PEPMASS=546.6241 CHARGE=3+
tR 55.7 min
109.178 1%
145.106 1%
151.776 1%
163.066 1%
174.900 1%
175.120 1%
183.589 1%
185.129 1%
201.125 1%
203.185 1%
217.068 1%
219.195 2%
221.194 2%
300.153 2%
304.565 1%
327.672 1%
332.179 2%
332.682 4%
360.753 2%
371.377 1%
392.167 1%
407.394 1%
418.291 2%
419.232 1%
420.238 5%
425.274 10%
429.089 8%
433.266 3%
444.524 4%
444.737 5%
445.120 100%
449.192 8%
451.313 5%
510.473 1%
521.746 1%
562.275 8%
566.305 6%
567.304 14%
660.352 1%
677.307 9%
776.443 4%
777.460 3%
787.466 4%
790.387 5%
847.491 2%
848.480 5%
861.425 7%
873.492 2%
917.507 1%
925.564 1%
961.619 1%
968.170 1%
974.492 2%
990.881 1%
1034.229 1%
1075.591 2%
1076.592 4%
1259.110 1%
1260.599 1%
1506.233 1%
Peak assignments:
mz,ion
175.120,y1 +R
392.167,y3 +C(+57.02)G
449.192,y4 +G
562.275,y5 +I
677.307,y6 +D
790.387,y7 +L
861.425,y8 +A
974.492,y9 +L
420.238,b1 +(+304.21)-D
567.304,b2 +F
777.460,b4 +PL
848.480,b5 +A
1076.592,b7 +LD
300.153,int. ALD
Best match: (+304.21)-DFPLALDIGC(+57.02)GR
Confidence: confident
Close rivals: nothing close
Modified residues: an iTRAQ 8-plex tag on the N-terminus and carbamidomethylation on C10
Molecular formula: C65[13C]7H116N19[15N]O21S
Mass error: -2.8 ppm
Share of listed intensity explained: 27%
Bond coverage: 10 of 11
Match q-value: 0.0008
Source protein: Arginine-hydroxylase NDUFAF5, mitochondrial (Ndufaf5, B2GV71)
Protein positions: 89-100
Residues the ladder does not order: C10-G11

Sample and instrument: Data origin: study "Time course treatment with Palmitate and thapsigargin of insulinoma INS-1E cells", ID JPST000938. Biological source: Rattus rattus. Experimental condition: material: INS-1E insulinoma cells; strain: INS-1E. Digestion enzyme: trypsin. Run on LTQ Orbitrap Velos, fragmented with HCD.